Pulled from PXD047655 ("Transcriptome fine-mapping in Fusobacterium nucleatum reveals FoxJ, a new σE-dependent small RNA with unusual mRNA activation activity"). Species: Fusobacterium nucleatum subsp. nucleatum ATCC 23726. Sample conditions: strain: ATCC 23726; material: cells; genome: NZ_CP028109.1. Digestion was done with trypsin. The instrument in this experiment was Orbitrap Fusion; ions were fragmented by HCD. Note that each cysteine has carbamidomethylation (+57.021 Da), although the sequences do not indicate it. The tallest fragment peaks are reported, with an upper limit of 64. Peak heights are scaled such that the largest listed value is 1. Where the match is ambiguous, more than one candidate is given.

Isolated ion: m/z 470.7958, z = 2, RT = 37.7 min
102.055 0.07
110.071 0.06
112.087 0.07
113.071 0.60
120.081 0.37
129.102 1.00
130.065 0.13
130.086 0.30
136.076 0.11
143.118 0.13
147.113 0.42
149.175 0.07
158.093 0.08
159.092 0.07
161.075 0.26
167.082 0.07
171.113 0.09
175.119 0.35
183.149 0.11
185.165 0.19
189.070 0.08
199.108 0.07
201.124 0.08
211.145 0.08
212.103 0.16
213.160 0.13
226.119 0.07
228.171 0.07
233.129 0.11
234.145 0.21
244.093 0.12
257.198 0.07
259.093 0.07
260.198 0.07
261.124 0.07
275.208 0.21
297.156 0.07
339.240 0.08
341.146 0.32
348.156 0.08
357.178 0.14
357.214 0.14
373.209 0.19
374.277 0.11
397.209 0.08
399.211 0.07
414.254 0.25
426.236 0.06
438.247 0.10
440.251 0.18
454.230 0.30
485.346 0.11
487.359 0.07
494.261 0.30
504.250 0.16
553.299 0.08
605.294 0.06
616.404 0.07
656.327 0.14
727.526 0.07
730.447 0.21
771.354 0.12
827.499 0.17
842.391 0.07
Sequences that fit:
1) IPNEIVKK (prob. 0.99)
Modified residues: none; Elemental formula: C43H77N11O12; Theoretical neutral mass: 939.5753 Da; Mass error: +1.8 ppm; Share of listed intensity explained: 42%; Cleavages seen: 7 of 7; Protein match: FMN-binding domain protein (HMPREF0397_1354, D5RDR9); Residues: 79-86
Peaks accounted for: 129.102 y1-H2O, 147.113 y1, 341.146 int PNE, 454.230 b4, 130.086 y1-NH3, 414.254 y7++, 275.208 y2, 730.447 y6, 827.499 y7, 357.178 int NEI, 357.214 y6-NH3++, 183.149 a2, 374.277 y3, 553.299 int PNEIV, 211.145 b2, 257.198 y2-H2O, 102.055 imm(E), 487.359 y4, 616.404 y5, 426.236 a4